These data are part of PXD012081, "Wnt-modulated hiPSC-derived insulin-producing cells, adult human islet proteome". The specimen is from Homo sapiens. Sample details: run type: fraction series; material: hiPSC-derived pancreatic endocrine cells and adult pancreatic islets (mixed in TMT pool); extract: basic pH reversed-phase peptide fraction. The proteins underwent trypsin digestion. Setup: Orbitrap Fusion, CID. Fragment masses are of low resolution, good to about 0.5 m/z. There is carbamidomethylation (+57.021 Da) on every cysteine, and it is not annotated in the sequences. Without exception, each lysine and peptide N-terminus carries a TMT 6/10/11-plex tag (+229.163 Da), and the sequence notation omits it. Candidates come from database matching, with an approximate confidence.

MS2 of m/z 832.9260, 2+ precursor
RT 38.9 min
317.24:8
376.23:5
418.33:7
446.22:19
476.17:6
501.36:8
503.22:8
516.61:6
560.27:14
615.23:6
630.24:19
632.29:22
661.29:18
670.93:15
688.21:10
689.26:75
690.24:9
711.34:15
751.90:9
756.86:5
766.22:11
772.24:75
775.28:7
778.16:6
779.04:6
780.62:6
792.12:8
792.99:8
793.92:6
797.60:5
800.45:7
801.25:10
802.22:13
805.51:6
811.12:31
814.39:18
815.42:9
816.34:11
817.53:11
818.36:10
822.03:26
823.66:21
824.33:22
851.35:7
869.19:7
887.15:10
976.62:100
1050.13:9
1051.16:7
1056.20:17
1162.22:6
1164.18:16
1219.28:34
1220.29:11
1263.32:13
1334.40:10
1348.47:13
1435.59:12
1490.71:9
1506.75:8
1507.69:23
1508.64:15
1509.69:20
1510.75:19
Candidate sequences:
- SQ(deam)GGEPTYNVAVGR (confidence 0.99)
Modifications: deamidation on Q2
Theoretical neutral mass: 1663.8369 Da
Bonds covered: 11 of 13
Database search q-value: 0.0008
Measured neutral mass: 1663.837 Da
Residues the ladder does not order: P6-T7, V12-G13
Fragment assignments: 501.36 -> y5 | 615.23 -> y6 | 778.16 -> y7 | 976.62 -> y9 | 1219.28 -> y12 | 1348.47 -> y13 | 317.24 -> b1 | 446.22 -> b2 | 503.22 -> b3 | 560.27 -> b4 | 689.26 -> b5 | 887.15 -> b7 | 1164.18 -> b9 | 1263.32 -> b10 | 1334.40 -> b11 | 1490.71 -> b13 | 869.19 -> b7-H2O | 418.33 -> a2 | 661.29 -> a5 | 823.66 -> prec-H2O++ | 690.24 -> b5 13C | 1220.29 -> y12 13C